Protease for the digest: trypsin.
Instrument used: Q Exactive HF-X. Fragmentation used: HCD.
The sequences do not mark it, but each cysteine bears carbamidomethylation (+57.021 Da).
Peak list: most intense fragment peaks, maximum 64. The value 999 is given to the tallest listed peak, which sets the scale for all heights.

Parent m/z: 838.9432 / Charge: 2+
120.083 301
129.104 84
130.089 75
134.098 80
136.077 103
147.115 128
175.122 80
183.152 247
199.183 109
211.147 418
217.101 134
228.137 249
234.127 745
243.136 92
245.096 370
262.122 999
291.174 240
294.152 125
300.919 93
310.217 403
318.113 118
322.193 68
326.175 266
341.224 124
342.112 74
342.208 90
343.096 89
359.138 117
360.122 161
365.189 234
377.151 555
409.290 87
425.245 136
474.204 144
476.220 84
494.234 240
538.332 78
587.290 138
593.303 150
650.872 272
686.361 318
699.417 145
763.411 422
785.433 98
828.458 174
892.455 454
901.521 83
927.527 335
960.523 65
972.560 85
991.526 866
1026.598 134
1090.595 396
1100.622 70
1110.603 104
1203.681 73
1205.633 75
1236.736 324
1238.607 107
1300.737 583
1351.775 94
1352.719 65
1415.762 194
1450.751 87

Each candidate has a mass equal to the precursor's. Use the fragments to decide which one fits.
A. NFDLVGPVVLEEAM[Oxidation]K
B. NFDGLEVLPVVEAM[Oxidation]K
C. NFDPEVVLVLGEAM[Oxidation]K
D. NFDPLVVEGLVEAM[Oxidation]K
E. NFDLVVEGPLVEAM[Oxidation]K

It's D: NFDPLVVEGLVEAM[Oxidation]K. Looking at matched b and y ions, we get 9 for A, 10 for B, 12 for C, 19 for D and 10 for E.

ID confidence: high
Ion assignments:
* 147.115 = y1
* 294.152 = y2
* 365.189 = y3
* 494.234 = y4
* 593.303 = y5
* 763.411 = y7
* 892.455 = y8
* 991.526 = y9
* 1090.595 = y10
* 1203.681 = y11
* 1300.737 = y12
* 650.872 = y12^2
* 1415.762 = y13
* 262.122 = b2
* 377.151 = b3
* 474.204 = b4
* 587.290 = b5
* 686.361 = b6
* 785.433 = b7
* 129.104 = y1-H2O
* 130.089 = y1-NH3
* 476.220 = y4-H2O
* 699.417 = y7-CH4SO
* 828.458 = y8-CH4SO
* 927.527 = y9-CH4SO
* 1026.598 = y10-CH4SO
* 1236.736 = y12-CH4SO
* 245.096 = b2-NH3
* 359.138 = b3-H2O
* 360.122 = b3-NH3
* 234.127 = a2
* 183.152 = PL-CO internal
* 211.147 = PL internal
* 310.217 = PLV internal
* 326.175 = DPL internal
* 342.208 = LVE internal
* 425.245 = DPLV internal
* 538.332 = PLVVE internal
* 120.083 = immonium F